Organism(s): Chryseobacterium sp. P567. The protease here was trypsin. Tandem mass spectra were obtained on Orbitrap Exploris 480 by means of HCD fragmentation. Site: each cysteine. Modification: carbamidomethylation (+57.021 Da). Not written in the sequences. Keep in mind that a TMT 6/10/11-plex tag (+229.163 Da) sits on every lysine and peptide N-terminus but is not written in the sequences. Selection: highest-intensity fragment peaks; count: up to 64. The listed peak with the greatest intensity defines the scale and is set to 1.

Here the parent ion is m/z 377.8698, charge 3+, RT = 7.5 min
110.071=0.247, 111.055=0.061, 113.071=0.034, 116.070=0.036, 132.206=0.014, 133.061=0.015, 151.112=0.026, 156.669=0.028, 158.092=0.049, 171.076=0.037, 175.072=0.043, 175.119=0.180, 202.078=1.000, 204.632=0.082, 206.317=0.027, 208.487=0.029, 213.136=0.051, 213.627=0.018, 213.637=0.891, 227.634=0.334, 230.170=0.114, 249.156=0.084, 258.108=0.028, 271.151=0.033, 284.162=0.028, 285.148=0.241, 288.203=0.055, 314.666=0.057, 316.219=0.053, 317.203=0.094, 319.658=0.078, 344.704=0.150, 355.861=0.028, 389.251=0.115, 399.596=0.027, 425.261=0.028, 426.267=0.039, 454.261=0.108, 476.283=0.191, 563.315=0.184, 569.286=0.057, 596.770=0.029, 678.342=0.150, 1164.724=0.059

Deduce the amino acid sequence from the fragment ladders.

The precursor is at m/z 377.8698, its charge is 3+, and its neutral mass is 1130.588 Da.

The y ladder begins at 19.018 (water plus a proton) and is read from the C-terminus:
y1 175.119: +156.101 = R
y2 288.203: +113.084 = L/I
y3 389.251: +101.048 = T
y4 476.283: +87.032 = S
y5 563.315: +87.032 = S
y6 678.342: +115.027 = D
Beyond the last y ion, up to the whole peptide (MH+): 453.25 = a gap that may be H + S, after taking off the terminal +229.16 (this step gives no order)

The b ladder begins at 1.007 (a proton) and is read from the N-terminus:
b1 317.203: +316.196 = S with the terminal +229.16
b2 454.261: +137.058 = H
b3 569.286: +115.025 = D

The matched peptide reads SHDSSTLR and has a calculated mass of 1130.588 Da. Telling L from I takes more than these masses.

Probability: 99%
Ion assignments: 110.071: imm H | 158.092: y1-NH3 | 175.072: internal SS | 175.119: y1 | 227.634: b2 2+ | 230.170: tag ion | 285.148: b3 2+ | 288.203: y2 | 317.203: b1 | 319.658: b4-H2O 2+ | 389.251: y3 | 426.267: a2 | 454.261: b2 | 476.283: y4 | 563.315: y5 | 569.286: b3 | 678.342: y6